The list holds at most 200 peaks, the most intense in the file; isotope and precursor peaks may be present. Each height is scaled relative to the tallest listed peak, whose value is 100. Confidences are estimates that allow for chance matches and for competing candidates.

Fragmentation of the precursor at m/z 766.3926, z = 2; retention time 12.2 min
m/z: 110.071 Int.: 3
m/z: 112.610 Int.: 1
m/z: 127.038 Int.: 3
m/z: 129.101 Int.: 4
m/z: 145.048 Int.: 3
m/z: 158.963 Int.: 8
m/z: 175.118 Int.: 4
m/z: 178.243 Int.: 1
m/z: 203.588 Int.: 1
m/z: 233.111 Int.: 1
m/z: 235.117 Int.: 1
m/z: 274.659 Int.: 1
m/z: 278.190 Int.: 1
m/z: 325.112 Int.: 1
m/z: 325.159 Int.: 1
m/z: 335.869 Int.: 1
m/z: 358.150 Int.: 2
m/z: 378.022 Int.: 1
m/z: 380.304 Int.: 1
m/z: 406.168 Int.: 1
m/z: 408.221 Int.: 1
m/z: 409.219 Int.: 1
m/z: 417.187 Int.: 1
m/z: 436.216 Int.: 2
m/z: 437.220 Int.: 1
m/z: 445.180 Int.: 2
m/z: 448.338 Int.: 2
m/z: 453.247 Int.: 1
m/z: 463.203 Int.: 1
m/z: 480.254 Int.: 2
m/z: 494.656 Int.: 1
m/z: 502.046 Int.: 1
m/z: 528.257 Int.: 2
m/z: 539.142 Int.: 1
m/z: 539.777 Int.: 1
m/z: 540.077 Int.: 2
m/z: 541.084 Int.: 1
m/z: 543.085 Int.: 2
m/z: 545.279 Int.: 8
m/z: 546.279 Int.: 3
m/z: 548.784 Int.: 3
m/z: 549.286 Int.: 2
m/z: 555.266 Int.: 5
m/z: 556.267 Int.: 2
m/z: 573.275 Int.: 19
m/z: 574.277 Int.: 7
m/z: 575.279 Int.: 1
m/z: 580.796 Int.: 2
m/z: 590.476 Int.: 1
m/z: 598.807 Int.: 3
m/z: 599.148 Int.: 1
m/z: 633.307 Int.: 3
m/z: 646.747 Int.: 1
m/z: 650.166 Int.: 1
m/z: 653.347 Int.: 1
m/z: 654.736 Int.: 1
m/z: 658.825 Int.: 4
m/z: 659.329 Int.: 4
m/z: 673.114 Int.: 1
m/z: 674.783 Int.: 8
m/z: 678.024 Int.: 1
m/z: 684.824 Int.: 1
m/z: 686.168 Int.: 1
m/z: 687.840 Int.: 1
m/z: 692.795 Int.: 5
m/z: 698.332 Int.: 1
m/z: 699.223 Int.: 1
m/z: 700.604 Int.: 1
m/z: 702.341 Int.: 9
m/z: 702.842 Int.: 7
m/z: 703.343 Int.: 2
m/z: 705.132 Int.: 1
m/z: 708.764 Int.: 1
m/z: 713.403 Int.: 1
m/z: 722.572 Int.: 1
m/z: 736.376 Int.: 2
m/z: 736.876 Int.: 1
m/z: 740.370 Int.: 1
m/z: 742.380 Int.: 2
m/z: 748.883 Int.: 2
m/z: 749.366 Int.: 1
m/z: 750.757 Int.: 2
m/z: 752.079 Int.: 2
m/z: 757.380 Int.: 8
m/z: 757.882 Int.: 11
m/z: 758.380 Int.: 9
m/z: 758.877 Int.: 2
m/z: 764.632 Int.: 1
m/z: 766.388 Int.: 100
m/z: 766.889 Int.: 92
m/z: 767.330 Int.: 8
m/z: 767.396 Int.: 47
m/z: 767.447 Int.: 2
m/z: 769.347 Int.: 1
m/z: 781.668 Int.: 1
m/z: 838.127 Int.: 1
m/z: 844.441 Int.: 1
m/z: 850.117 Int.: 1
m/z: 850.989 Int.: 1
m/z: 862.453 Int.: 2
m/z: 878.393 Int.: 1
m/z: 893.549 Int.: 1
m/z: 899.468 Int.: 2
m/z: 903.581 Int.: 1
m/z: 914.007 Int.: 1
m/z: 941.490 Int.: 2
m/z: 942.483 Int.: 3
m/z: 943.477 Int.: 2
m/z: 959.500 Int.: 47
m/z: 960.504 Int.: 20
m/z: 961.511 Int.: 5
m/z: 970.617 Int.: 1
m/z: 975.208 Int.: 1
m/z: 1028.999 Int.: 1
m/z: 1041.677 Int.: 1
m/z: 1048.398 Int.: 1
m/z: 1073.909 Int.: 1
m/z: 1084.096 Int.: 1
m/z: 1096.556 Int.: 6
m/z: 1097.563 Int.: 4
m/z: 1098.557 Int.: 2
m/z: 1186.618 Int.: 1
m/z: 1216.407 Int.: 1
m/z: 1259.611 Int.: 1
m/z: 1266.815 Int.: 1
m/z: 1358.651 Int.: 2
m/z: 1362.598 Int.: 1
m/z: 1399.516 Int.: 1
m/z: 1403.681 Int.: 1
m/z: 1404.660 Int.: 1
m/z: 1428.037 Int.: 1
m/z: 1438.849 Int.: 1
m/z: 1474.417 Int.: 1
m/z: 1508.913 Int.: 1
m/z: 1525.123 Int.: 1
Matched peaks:
766.39 → precursor++
766.89 → precursor++ M+1
767.40 → precursor++ M+2
959.50 → y8
960.50 → y8 M+1
573.28 → b5
757.88 → precursor-H2O++ M+1
758.38 → precursor-H2O++ M+2
702.34 → y12++
757.38 → precursor-H2O++
545.28 → a5
702.84 → y12++ M+1
574.28 → b5 M+1
1096.56 → y9
555.27 → b5-H2O
961.51 → y8 M+2
658.83 → y11++
1097.56 → y9 M+1
659.33 → y11++ M+1
175.12 → y1
546.28 → a5 M+1
633.31 → y5
110.07 → imm. H
548.78 → y9++
899.47 → b8
758.88 → precursor-H2O++ M+3
549.29 → y9++ M+1
436.22 → b4
445.18 → int. SGYH
556.27 → b5-H2O M+1
1098.56 → y9 M+2
862.45 → y7
941.49 → y8-H2O
480.25 → y8++
703.34 → y12++ M+2
358.15 → int. GYH
528.26 → y4-H2O
1403.68 → y12
408.22 → a4
1259.61 → y10
409.22 → y3
539.78 → y9-H2O++
437.22 → b4 M+1
235.12 → int. HP
575.28 → b5 M+2
844.44 → y7-H2O
Candidates:
- KSGYHPTKSHSFR, probability 0.99
PTMs: none; Formula: C68H102N22O19; Calculated monoisotopic mass: 1530.7692 Da; Backbone bonds with an ion: 9 of 12; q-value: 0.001; Species: Homo sapiens; Observed mass: 1530.771 Da; Residues whose order the peaks leave open: T7-K8, S9-H10, S11-F12

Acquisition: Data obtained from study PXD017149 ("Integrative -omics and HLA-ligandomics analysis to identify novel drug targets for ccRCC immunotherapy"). Sample source (organism): Homo sapiens. Recorded for this sample: material: tumor tissue; clinical group: clear cell renal cell carcinoma; extract: HLA class II peptides (Tü39 and L243 immunoprecipitation). Which protease was used? None; the peptides were measured undigested. The fragmentation method was HCD, and the measurements were made on LTQ Orbitrap.